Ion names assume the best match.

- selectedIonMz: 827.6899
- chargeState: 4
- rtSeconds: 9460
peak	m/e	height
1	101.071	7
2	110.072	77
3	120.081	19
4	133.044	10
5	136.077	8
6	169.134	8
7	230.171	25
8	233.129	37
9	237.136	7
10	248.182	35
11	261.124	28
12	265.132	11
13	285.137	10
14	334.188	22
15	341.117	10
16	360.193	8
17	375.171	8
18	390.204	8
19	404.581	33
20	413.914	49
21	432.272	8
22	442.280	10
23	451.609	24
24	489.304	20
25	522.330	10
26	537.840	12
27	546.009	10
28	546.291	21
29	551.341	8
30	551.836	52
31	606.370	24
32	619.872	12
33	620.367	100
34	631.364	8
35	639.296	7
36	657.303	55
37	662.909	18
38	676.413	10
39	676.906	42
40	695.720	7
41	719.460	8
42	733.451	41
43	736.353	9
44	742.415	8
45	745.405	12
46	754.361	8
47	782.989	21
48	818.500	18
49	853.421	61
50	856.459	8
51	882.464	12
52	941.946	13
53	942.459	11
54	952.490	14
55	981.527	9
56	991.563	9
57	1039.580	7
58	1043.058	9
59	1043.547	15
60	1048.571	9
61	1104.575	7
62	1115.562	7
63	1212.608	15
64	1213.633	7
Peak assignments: 657.303 is y6 | 853.421 is y8 +PV | 952.490 is y9 +V | 1115.562 is y10 +Y | 1212.608 is y11 +P | 432.272 is b2 +(tmt)-TT | 631.364 is b4 +QA | 745.405 is b5 +N | 551.836 is b6^2 +K(tmt) | 620.367 is b7^2 +H | 413.914 is b7^3 | 676.906 is b8^2 +I | 451.609 is b8^3 | 733.451 is b9^2 +I | 489.304 is b9^3 | 782.989 is b10^2 +V | 522.330 is b10^3 | 818.500 is b11^2 +A | 546.009 is b11^3 | 991.563 is b14^2 +C(cam)EG | 1048.571 is b15^2 +N | 639.296 is y6-H2O | 1039.580 is b15-H2O^2 | 233.129 is internal PY-CO | 237.136 is internal VH | 261.124 is internal PY | 285.137 is internal HF | 334.188 is internal PVH | 360.193 is internal PYV | 375.171 is internal NPY | 101.071 is immonium Q | 110.072 is immonium H | 120.081 is immonium F | 133.044 is immonium C(cam) | 136.077 is immonium Y | 230.171 is whole tag
Suggested sequence: (tmt)-TTQANK(tmt)HIIVAC(cam)EGNPYVPVHFD(-h2o)ASV
Match confidence: 0.65
Other candidates: (tmt)-TTQANK(tmt)HIIVAC(cam)EGNPYVPVHFDAS(-h2o)V, probability 0.20
Same sequence; the site is what is uncertain.
Protein: Ribonuclease pancreatic (RNASE1, P61823)
Taxon: Bos taurus

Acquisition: The sample analysed here came from Mus musculus. Conditions of this sample: strain: C3H/10T1/2; material: cell lysate; extract: 4xS1m aptamer RNA pulldown, RNase A eluate. Enzyme: trypsin. Acquired on LTQ Orbitrap Elite with HCD.